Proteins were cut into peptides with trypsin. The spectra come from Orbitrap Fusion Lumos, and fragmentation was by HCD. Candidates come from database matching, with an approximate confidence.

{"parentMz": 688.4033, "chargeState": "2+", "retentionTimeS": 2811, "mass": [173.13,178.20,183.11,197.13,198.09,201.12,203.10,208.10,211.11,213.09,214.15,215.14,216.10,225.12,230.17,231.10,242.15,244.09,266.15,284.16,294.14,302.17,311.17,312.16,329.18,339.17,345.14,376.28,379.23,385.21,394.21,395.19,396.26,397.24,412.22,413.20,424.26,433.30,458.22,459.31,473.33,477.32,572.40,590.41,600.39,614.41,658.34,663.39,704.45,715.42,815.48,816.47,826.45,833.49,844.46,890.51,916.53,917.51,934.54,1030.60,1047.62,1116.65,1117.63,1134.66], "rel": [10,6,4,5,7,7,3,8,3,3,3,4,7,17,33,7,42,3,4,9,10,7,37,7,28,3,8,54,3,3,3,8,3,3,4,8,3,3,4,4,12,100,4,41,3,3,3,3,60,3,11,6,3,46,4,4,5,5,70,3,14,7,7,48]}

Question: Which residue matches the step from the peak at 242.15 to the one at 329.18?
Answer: The observed gap, 87.03, agrees with the residue mass of serine (S), 87.03.

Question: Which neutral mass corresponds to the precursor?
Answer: 1374.792 Da, calculated as (m/z − 1.00728) × 2.

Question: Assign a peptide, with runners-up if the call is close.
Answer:
#1 LQSLTENLTK[TMT6plex] (prob. 99%)

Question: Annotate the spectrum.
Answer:
477.32 y2
934.54 y6
704.45 y4
376.28 y1
1134.66 y8
833.49 y5
242.15 b2
590.41 y3
311.17 b3-18
230.17 whole tag
329.18 b3
225.12 b2-17
1047.62 y7
815.48 y5-18
173.13 internal SL-28
284.16 internal SLT-18
345.14 internal TEN
312.16 b3-17
1116.65 y8-18
1117.63 y8-17
201.12 internal SL
198.09 internal QS-18
231.10 internal TE
302.17 internal SLT
216.10 internal QS
816.47 y5-17
917.51 y6-17
916.53 y6-18
197.13 internal LT-18
215.14 internal LT
459.31 y2-18
458.22 internal LTEN
183.11 internal SL-18
572.40 y3-18
244.09 internal EN
424.26 b4-18
203.10 internal TE-28
214.15 a2
213.09 internal TE-18
1030.60 y7-17